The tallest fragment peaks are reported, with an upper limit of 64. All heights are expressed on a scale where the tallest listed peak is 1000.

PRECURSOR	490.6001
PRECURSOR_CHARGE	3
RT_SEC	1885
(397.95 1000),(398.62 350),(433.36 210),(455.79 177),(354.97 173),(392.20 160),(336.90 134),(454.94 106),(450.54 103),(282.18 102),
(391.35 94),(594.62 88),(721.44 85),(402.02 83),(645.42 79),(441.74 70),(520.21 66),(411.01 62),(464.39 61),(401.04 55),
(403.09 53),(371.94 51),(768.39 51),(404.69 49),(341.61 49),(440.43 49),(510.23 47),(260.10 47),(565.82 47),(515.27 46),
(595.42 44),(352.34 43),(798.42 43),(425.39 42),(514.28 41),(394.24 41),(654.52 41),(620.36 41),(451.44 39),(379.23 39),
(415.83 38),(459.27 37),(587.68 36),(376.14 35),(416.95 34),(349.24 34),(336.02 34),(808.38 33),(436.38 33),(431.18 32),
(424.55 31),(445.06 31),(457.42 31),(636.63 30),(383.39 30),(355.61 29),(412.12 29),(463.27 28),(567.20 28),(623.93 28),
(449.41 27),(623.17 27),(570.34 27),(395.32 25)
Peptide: YDER[Label:13C(6)]IDR[Label:13C(6)]VETR[Label:13C(6)] [confident]
Molecular formula: C42[13C]18H98N20O22
Monoisotopic mass: 1468.7768 Da
Intensity explained: 35%
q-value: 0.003
From protein: Cytoplasmic dynein 1 heavy chain 1 (DYNC1H1, Q14204)
Precursor neutral mass: 1468.778 Da
Order not shown by the fragments: Y1-D2, I5-D6, V8-E9, T10-R11
Fragment annotation:
y2	282.18
y4	510.23
y5^2	336.90
y7^2	450.54
y8^3	354.97
y9^3	397.95
b4	570.34
b6	798.42
b9^2	594.62

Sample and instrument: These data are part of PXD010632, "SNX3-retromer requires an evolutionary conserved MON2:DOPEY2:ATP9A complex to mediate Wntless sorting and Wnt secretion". Biological source: Homo sapiens. Recorded for this sample: strain: RPE-1; material: cell lysate; extract: GFP nanotrap immunoprecipitation; silac channels: GFP (light), GFP-SNX3 (medium), GFP-SNX12 (heavy). Protease: trypsin. Instrument = LTQ Orbitrap Velos; fragmentation = CID. The fragment scans are low resolution (about ±0.5 m/z).